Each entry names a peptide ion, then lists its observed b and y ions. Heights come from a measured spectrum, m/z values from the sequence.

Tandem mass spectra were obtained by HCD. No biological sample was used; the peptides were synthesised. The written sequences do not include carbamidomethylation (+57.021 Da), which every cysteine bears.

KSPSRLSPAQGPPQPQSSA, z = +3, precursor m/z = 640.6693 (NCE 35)
157.097:21 [b3(2+)],
177.087:311 [y2],
216.134:107 [b2],
264.119:140 [y3],
378.722:32 [b7(2+)],
392.178:43 [y4],
462.767:43 [b9(2+)],
489.230:537 [y5],
526.796:75 [b10(2+)],
555.307:558 [b11(2+)],
556.320:97 [b5],
603.833:365 [b12(2+)],
652.359:215 [b13(2+)],
669.404:21 [b6],
714.342:21 [y7],
716.389:999 [b14(2+)],
756.436:107 [b7],
764.915:43 [b15(2+)],
811.394:43 [y8],
828.944:86 [b16(2+)],
872.460:32 [b17(2+)],
924.526:75 [b9],
1052.585:150 [b10],
1109.606:161 [b11]

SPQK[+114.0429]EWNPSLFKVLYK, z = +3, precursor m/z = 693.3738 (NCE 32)
147.113:689 [y1],
185.092:490 [b2],
310.176:559 [y2],
313.151:150 [b3],
423.260:320 [y3],
435.709:130 [b6(2+)],
455.792:70 [y7(2+)],
492.730:120 [b7(2+)],
499.308:70 [y8(2+)],
522.329:370 [y4],
547.834:939 [y9(2+)],
555.289:130 [b4],
604.856:80 [y10(2+)],
641.315:80 [b10(2+)],
650.424:350 [y5],
684.331:420 [b5],
762.417:120 [y12(2+)],
797.492:819 [y6],
870.410:500 [b6],
883.485:150 [y13(2+)],
910.576:599 [y7],
984.453:420 [b7],
997.608:519 [y8],
1094.661:999 [y9]

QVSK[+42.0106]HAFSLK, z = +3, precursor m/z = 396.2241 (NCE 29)
147.113:669 [y1],
228.134:10 [b2],
260.197:210 [y2],
347.229:340 [y3],
351.700:380 [y6(2+)],
420.722:20 [b7(2+)],
436.753:320 [y7(2+)],
480.269:999 [y8(2+)],
494.297:430 [y4],
520.780:60 [b9(2+)],
529.803:90 [y9(2+)],
565.334:649 [y5],
702.393:679 [y6]